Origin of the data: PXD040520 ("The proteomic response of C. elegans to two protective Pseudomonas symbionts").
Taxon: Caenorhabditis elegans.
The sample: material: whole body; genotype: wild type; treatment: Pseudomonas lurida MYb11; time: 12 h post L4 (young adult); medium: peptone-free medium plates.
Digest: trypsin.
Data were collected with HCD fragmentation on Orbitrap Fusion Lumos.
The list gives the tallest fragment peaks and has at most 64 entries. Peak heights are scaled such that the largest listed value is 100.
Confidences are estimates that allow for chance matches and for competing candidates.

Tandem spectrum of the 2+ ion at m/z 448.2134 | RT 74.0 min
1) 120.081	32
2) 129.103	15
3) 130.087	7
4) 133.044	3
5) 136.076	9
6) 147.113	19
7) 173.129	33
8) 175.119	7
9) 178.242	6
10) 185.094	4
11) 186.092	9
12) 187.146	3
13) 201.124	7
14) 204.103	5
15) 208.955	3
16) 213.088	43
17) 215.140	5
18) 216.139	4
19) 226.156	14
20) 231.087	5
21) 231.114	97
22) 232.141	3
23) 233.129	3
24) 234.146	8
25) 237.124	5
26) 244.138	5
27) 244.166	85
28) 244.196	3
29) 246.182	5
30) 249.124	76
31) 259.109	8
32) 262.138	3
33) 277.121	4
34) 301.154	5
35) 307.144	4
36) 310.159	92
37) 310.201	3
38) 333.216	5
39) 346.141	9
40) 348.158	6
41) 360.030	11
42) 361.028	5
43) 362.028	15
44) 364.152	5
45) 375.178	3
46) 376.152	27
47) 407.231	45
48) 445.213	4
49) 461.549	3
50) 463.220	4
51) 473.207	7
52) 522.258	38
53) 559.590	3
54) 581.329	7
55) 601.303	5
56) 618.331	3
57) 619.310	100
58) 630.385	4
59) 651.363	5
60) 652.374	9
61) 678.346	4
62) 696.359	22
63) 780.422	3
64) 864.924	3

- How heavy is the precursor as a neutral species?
  Result 894.412 Da; calc: (m/z − 1.00728) × 2.

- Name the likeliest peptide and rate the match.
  {"EFPDYPK": "99%"}

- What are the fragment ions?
    619.310 y5
  310.159 y5^2+
  244.166 y2
  249.124 a2
  407.231 y3
  213.088 internal PD
  522.258 y4
  120.081 imm F
  376.152 internal PDY
  147.113 y1
  129.103 y1-18
  226.156 y2-18
  136.076 imm Y
  259.109 b2-18
  130.087 y1-17
  473.207 internal PDYP
  301.154 y5-18^2+
  601.303 y5-18
  185.094 internal PD-28
  277.121 b2
  375.178 y6-17^2+

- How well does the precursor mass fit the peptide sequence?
  Since the calculated m/z is 448.2134, the error works out to -0.1 ppm.

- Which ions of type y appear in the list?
  y1, y2, y3, y4 and y5.